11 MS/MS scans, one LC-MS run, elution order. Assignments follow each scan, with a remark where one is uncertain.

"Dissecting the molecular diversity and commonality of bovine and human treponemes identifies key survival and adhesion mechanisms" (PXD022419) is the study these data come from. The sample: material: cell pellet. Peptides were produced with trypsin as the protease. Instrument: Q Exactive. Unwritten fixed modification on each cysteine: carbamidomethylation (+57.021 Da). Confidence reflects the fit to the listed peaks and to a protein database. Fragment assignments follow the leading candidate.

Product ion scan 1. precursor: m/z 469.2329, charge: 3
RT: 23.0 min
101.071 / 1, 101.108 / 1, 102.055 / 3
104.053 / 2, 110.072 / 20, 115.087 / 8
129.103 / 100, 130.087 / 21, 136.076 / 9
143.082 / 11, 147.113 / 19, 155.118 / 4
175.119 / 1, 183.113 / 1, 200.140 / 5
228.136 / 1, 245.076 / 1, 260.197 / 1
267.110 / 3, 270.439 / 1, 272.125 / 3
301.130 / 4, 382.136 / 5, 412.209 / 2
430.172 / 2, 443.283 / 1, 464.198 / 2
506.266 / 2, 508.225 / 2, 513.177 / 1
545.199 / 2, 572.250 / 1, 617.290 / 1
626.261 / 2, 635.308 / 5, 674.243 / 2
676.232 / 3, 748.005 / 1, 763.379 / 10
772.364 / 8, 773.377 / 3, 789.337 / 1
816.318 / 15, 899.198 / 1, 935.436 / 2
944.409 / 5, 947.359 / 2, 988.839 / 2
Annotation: 147.113 y1 | 260.197 y2 | 506.266 y4 | 635.308 y5 | 772.364 y6 | 935.436 y7 | 200.140 b2 | 508.225 b9++ | 129.103 y1-H2O | 130.087 y1-NH3 | 183.113 b2-NH3 | 617.290 b6-NH3 | 272.125 int. AAE | 382.136 int. HED | 430.172 int. EYH | 513.177 int. HEDM | 545.199 int. YHED | 101.108 K immonium | 102.055 E immonium | 104.053 M immonium | 110.072 H immonium | 136.076 Y immonium
Interpretation: AKAAEYHEDMIK
ID confidence: very high, 99%
Elemental formula: C61H96N16O20S; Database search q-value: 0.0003; Neutral mass: 1404.677 Da; Residues whose order the peaks leave open: A1-K2, A3-E5

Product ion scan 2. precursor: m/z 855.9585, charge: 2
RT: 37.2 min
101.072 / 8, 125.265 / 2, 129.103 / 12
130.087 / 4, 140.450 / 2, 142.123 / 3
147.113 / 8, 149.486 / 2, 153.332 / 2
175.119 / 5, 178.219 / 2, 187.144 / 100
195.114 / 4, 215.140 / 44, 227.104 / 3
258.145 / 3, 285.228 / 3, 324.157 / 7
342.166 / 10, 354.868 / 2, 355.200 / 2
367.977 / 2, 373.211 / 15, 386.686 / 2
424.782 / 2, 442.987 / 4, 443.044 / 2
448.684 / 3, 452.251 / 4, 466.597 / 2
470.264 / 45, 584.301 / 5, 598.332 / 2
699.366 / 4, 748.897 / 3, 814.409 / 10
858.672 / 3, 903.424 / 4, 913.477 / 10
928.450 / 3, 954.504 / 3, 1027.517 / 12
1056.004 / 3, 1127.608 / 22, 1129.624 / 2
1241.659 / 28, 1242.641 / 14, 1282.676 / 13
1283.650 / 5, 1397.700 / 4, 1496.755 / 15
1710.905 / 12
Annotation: 147.113 y1 | 373.211 y3 | 470.264 y4 | 584.301 y5 | 954.504 y8 | 1282.676 y11 | 1397.700 y12 | 699.366 y12++ | 1496.755 y13 | 748.897 y13++ | 215.140 b2 | 1127.608 b10 | 1241.659 b11 | 129.103 y1-H2O | 130.087 y1-NH3 | 258.145 y2-H2O | 355.200 y3-H2O | 452.251 y4-H2O | 187.144 a2 | 1710.905 prec | 195.114 int. PP | 227.104 int. PE | 324.157 int. PPE
Interpretation: TIVDTNIRVDNPPEK
ID confidence: very high, 99%
Elemental formula: C73H123N21O26; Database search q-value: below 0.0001; Neutral mass: 1709.902 Da; Residues whose order the peaks leave open: T1-I2, T5-I7, R8-D10, P13-E14

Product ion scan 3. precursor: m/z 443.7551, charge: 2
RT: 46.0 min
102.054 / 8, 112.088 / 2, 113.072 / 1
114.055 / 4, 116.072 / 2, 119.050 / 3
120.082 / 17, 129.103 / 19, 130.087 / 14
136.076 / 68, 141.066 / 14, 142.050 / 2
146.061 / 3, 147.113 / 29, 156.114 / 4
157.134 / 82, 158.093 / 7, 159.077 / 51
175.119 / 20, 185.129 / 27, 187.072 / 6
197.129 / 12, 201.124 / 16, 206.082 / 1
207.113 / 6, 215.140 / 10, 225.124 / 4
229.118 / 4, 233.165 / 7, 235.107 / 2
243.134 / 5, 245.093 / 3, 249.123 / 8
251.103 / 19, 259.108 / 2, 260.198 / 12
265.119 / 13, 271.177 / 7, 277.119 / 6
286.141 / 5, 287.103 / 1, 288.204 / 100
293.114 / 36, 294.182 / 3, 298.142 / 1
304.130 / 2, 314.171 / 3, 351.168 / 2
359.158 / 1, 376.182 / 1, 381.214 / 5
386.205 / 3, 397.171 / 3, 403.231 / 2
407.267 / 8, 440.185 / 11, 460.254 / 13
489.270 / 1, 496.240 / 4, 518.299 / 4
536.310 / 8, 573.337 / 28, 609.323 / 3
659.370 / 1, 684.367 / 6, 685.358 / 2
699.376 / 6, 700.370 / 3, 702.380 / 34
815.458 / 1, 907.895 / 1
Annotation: 175.119 y1 | 288.204 y2 | 403.231 y3 | 460.254 y4 | 573.337 y5 | 702.380 y6 | 815.458 y7 | 185.129 b2 | 314.171 b3 | 158.093 y1-NH3 | 271.177 y2-NH3 | 386.205 y3-NH3 | 684.367 y6-H2O | 685.358 y6-NH3 | 157.134 a2 | 215.140 int. LE-CO | 225.124 int. LE-H2O | 243.134 int. LE | 102.054 E immonium | 112.088 R-NH3 immonium
Interpretation: ALELGDLR
ID confidence: very high, 99%
Elemental formula: C38H67N11O13; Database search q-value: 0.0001; Neutral mass: 885.496 Da; Residues whose order the peaks leave open: none
Likely co-fragmented peptide: DLGLLNDK, 2+, precursor 444.25. Ions: 147.113 y1 | 229.118 b2 | 286.141 b3 | 376.182 y3 | 489.270 y4 | 659.370 y6

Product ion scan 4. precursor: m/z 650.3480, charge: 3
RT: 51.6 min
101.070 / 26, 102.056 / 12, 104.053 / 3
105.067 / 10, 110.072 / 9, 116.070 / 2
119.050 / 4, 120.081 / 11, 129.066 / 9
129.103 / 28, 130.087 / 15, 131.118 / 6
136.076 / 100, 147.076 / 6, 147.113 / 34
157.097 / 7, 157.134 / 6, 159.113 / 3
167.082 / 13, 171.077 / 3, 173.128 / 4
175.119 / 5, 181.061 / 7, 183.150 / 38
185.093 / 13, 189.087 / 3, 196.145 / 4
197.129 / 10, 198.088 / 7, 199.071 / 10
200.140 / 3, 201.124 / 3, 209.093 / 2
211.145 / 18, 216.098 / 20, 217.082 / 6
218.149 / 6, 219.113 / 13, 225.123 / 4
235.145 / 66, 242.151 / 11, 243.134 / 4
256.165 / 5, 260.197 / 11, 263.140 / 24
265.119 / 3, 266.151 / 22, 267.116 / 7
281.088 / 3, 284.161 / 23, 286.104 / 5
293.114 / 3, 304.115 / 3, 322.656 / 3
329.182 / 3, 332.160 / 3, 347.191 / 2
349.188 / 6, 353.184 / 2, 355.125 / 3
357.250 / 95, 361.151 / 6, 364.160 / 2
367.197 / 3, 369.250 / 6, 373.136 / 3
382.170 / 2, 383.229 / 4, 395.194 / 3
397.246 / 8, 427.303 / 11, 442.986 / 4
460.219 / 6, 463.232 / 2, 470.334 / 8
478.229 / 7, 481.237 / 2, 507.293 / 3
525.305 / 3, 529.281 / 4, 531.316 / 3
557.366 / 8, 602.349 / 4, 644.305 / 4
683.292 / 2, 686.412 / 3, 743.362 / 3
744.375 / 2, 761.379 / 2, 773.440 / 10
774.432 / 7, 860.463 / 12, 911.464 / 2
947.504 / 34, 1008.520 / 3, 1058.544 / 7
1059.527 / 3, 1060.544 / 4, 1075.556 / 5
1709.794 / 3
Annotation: 147.113 y1 | 260.197 y2 | 357.250 y3 | 470.334 y4 | 557.366 y5 | 686.412 y6 | 773.440 y7 | 860.463 y8 | 947.504 y9 | 1075.556 y10 | 263.140 b2 | 478.229 b4 | 761.379 b7 | 129.103 y1-H2O | 130.087 y1-NH3 | 1058.544 y10-NH3 | 529.281 y10-H2O++ | 332.160 b3-H2O | 460.219 b4-H2O | 644.305 b6-H2O | 743.362 b7-H2O | 235.145 a2 | 157.097 int. PS-CO | 167.082 int. PS-H2O | 173.128 int. SL-CO | 183.150 int. LP-CO | 185.093 int. PS | 189.087 int. SE-CO | 198.088 int. SQ-H2O | 199.071 int. SE-H2O | 201.124 int. SL | 211.145 int. LP | 216.098 int. SQ | 217.082 int. SE | 242.151 int. LQ | 266.151 int. PSV-H2O | 284.161 int. PSV | 286.104 int. SSE-H2O | 304.115 int. SSE | 329.182 int. LQS | 397.246 int. PSVL | 525.305 int. PSVLQ | 101.070 Q immonium | 102.056 E immonium | 136.076 Y immonium
Interpretation: VYSQPSVLQSSSESLPIK
ID confidence: very high, 99%
Elemental formula: C86H141N21O30; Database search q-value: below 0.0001; Neutral mass: 1948.022 Da; Residues whose order the peaks leave open: V1-Y2, S3-Q4, P5-V7

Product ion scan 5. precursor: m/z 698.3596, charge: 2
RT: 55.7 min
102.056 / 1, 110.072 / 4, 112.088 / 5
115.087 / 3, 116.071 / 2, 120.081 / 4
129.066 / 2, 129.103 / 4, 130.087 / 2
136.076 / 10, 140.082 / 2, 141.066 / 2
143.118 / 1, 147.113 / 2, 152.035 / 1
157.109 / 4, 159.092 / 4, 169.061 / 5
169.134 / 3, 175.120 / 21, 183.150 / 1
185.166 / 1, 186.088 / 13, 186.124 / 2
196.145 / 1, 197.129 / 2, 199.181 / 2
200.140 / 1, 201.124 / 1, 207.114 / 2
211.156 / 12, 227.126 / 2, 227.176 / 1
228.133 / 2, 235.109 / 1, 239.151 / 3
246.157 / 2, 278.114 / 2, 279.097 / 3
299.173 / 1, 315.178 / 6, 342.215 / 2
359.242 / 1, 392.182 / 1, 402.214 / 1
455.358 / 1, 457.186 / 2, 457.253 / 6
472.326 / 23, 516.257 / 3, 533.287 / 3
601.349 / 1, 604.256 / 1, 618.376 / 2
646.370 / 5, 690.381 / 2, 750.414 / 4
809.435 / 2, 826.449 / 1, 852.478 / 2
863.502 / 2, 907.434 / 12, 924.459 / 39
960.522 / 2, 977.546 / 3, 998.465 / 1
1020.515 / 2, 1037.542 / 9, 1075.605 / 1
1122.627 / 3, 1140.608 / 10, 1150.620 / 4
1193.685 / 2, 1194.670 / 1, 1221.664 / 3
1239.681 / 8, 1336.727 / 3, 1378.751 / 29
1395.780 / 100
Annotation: 147.113 y1 | 998.465 y8 | 186.088 b2 | 299.173 b3 | 129.103 y1-H2O | 130.087 y1-NH3 | 169.061 b2-NH3 | 110.072 H immonium | 120.081 F immonium
Interpretation: GQIVDGFHFTFK
ID confidence: high, 90%
Elemental formula: C67H94N16O17; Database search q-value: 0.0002; Neutral mass: 1394.705 Da; Residues whose order the peaks leave open: G1-Q2, D5-F11
Likely co-fragmented peptide: RVYNIYDIIAR, 2+, precursor 698.39. Ions: 175.120 y1 | 246.157 y2 | 359.242 y3 | 472.326 y4 | 533.287 b4 | 646.370 b5 | 750.414 y6 | 809.435 b6 | 863.502 y7 | 924.459 b7 | 977.546 y8 | 1037.542 b8 | 1140.608 y9 | 1150.620 b9 | 1221.664 b10 | 1239.681 y10

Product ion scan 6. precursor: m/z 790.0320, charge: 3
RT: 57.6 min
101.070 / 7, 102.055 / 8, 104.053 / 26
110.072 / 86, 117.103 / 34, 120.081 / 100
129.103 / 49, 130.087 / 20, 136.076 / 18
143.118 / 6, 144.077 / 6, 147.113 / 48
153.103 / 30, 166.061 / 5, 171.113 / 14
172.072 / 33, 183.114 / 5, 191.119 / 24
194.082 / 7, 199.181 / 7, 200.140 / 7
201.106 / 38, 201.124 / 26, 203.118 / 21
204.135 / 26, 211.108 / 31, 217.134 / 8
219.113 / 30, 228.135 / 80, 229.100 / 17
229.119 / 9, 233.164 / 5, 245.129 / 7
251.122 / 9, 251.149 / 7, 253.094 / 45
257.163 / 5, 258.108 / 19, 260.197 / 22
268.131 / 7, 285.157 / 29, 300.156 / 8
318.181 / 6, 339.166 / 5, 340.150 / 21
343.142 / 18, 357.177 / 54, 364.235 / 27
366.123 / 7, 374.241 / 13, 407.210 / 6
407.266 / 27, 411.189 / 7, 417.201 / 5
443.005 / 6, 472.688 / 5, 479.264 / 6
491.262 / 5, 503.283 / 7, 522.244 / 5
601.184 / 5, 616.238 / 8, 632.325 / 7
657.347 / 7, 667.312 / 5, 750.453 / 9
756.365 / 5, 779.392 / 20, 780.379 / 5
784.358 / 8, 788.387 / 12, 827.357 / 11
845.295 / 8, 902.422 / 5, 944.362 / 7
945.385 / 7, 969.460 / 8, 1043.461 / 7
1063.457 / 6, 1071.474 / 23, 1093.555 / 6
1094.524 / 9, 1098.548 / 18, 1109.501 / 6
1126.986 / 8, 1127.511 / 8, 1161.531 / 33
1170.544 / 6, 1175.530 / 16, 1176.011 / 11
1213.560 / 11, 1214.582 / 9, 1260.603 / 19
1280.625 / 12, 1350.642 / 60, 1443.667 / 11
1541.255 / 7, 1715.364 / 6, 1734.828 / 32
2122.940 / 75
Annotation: 407.210 y3 | 657.347 y5 | 788.387 y6 | 902.422 y7 | 1161.531 y9 | 1260.603 y10 | 1127.511 y19++ | 172.072 b2 | 285.157 b3 | 268.131 b3-NH3 | 144.077 a2 | 257.163 a3 | 784.358 prec-NH3+++ | 102.055 E immonium | 104.053 M immonium | 110.072 H immonium | 136.076 Y immonium
Interpretation: NGIEVTDSEYVVCNMHIMTR
ID confidence: high, 90%
Elemental formula: C98H158N28O34S3; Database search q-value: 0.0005; Neutral mass: 2367.074 Da; Residues whose order the peaks leave open: E4-Y10, V12-C13, H16-I17, M18-R20
Likely co-fragmented peptide: IIHDMGCPFVFIK, 2+, precursor 788.90. Ions: 147.113 y1 | 260.197 y2 | 364.235 b3 | 407.266 y3 | 479.264 b4 | 750.453 y6 | 827.357 b7 | 1071.474 b9 | 1098.548 y9 | 1170.544 b10

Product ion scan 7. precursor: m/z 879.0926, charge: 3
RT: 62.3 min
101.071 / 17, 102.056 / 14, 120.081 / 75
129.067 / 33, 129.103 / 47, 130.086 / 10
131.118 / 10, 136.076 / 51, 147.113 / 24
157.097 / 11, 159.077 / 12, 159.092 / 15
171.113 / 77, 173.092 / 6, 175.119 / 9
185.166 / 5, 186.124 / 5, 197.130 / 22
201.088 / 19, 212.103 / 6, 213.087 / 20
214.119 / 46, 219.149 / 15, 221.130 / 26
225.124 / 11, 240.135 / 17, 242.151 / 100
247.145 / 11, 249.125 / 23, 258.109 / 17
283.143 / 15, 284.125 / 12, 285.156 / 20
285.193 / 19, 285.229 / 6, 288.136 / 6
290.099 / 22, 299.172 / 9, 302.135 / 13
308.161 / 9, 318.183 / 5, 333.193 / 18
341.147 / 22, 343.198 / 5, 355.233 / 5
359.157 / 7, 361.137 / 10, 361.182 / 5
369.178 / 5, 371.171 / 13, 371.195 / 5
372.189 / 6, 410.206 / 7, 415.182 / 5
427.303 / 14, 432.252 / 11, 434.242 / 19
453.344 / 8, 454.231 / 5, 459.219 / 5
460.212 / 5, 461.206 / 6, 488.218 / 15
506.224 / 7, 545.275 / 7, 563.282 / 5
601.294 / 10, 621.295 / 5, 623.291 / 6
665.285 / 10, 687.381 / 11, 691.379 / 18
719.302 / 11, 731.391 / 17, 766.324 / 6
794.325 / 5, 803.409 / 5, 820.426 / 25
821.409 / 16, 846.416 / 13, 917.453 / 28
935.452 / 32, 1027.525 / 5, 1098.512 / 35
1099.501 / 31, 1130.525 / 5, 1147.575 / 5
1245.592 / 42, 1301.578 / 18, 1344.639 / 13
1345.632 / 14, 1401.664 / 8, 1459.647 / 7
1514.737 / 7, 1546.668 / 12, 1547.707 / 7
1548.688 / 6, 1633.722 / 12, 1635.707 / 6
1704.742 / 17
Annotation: 147.113 y1 | 333.193 y2 | 434.242 y3 | 563.282 y4 | 691.379 y5 | 820.426 y6 | 935.452 y7 | 1098.512 y8 | 1245.592 y9 | 623.291 y9++ | 1344.639 y10 | 1459.647 y11 | 1633.722 y13 | 1704.742 y14 | 171.113 b2 | 242.151 b3 | 371.195 b4 | 129.103 y1-H2O | 130.086 y1-NH3 | 545.275 y4-H2O | 803.409 y6-NH3 | 917.453 y7-H2O | 459.219 y7-H2O++ | 454.231 b5-H2O | 601.294 b6-H2O | 343.198 a4 | 101.071 int. GA-CO | 129.067 int. GA | 157.097 int. VG | 159.077 int. AS | 173.092 int. AE-CO | 201.088 int. AE | 214.119 int. VGG | 219.149 int. FV-CO | 221.130 int. TF-CO | 247.145 int. FV | 249.125 int. TF | 258.109 int. GAE | 284.125 int. AET-H2O | 285.156 int. GGVA | 288.136 int. TW | 290.099 int. SSD | 302.135 int. AET | 359.157 int. GAET | 361.137 int. ASSD | 410.206 int. VFY | 102.056 E immonium | 120.081 F immonium | 136.076 Y immonium | 159.092 W immonium | 1345.632 y10 isotope
Interpretation: IGAETFVGGVASSDVFYDEKETWK
ID confidence: very high, 99%
Elemental formula: C120H175N27O40; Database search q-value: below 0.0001; Neutral mass: 2634.256 Da; Residues whose order the peaks leave open: I1-G2, T5-V10

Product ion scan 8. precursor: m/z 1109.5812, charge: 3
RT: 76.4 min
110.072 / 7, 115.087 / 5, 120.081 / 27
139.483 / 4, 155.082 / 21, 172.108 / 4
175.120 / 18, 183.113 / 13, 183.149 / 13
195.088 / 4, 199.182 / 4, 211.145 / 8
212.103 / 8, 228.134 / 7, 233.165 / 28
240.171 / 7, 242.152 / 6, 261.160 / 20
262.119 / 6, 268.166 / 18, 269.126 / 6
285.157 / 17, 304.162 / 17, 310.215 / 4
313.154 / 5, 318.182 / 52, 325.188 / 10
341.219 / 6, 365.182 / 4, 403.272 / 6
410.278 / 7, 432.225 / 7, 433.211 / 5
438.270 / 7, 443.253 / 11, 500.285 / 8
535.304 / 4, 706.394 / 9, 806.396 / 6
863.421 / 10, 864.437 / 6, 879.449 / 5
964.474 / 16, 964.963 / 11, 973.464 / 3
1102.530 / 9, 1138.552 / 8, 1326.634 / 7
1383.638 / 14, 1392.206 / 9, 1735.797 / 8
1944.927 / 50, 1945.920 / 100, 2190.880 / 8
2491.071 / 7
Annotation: 175.120 y1 | 304.162 y2 | 433.211 y3 | 806.396 y6 | 863.421 y7 | 432.225 y7++ | 1138.552 y10 | 1326.634 y12 | 1383.638 y13 | 1735.797 y17 | 1945.920 y19 | 973.464 y19++ | 261.160 b2 | 318.182 b3 | 964.474 y19-H2O++ | 964.963 y19-NH3++ | 233.165 a2 | 155.082 int. PG | 183.149 int. IP-CO | 195.088 int. GH | 211.145 int. IP | 212.103 int. NP | 228.134 int. LN | 242.152 int. GLA | 268.166 int. PGI | 269.126 int. NPG | 285.157 int. GLN | 325.188 int. LNP | 341.219 int. GIGL | 438.270 int. PGIGL | 110.072 H immonium | 120.081 F immonium
Interpretation: IFGLNPGIGLAAGSIPLTGGHGTSGAFGPYLEER
ID confidence: high, 90%
Elemental formula: C151H232N40O45; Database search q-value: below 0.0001; Neutral mass: 3325.722 Da; Residues whose order the peaks leave open: I1-F2, L4-I15, P16-L17, T18-H21, T23-S24, G25-F27, P29-L31

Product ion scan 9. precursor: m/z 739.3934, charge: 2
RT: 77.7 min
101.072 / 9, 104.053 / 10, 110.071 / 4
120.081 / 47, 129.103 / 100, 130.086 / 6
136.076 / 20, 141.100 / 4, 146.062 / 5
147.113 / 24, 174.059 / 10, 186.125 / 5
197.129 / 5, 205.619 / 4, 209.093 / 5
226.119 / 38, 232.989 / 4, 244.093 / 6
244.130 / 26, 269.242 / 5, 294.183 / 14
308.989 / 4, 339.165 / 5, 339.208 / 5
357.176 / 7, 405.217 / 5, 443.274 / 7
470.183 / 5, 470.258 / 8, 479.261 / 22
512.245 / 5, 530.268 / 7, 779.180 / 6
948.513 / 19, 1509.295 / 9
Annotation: 147.113 y1 | 294.183 y2 | 479.261 y4 | 948.513 y8 | 174.059 b1 | 530.268 b4 | 129.103 y1-H2O | 130.086 y1-NH3 | 405.217 y3-NH3 | 512.245 b4-H2O | 146.062 a1 | 339.165 int. INE-H2O | 357.176 int. INE | 470.258 int. INEL | 101.072 Q immonium | 104.053 M immonium | 120.081 F immonium
Interpretation: (+42.01)-MDKINELLGQFK
ID confidence: high, 90%
Elemental formula: C66H108N16O20S; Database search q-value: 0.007; Neutral mass: 1476.772 Da; Residues whose order the peaks leave open: D2-I4, N5-L8, G9-Q10

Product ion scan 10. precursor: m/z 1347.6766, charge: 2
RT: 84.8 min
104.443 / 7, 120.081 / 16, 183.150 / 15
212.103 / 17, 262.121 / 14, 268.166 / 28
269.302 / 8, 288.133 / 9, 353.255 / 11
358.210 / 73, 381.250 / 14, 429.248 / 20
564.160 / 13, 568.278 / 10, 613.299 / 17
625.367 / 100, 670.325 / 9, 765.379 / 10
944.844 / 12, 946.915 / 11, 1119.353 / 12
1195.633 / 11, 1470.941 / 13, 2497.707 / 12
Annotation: 358.210 y3 | 429.248 y4 | 625.367 y6 | 1195.633 y10 | 288.133 b3-H2O | 613.299 b6-NH3 | 670.325 b7-NH3 | 212.103 int. NP | 262.121 int. FN | 268.166 int. PLG | 381.250 int. PLGL | 120.081 F immonium
Interpretation: GTFNPLGLIGPDADMYMYIPVAPNK
ID confidence: low, 60%
Not ruled out: something unlisted, low, 40%
Neutral mass: 2693.339 Da

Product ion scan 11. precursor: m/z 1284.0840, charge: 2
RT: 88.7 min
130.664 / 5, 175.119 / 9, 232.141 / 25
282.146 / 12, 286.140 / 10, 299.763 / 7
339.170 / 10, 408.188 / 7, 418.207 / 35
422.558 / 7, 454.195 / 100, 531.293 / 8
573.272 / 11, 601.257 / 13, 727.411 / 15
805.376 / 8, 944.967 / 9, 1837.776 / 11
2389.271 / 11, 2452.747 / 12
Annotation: 175.119 y1 | 232.141 y2 | 418.207 y4 | 531.293 y5 | 282.146 b3 | 339.170 b4 | 454.195 b5 | 601.257 b6 | 727.411 y7-CH4SO | 573.272 a6 | 286.140 int. LGD
Interpretation: (-17.03)-QGLGDFIGYSGPAGGDWDM(+15.99)LIGEGR
ID confidence: high, 90%
Elemental formula: C113H163N29O38S; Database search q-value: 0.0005; Neutral mass: 2566.153 Da; Residues whose order the peaks leave open: Q1-L3, I7-L20, G22-E23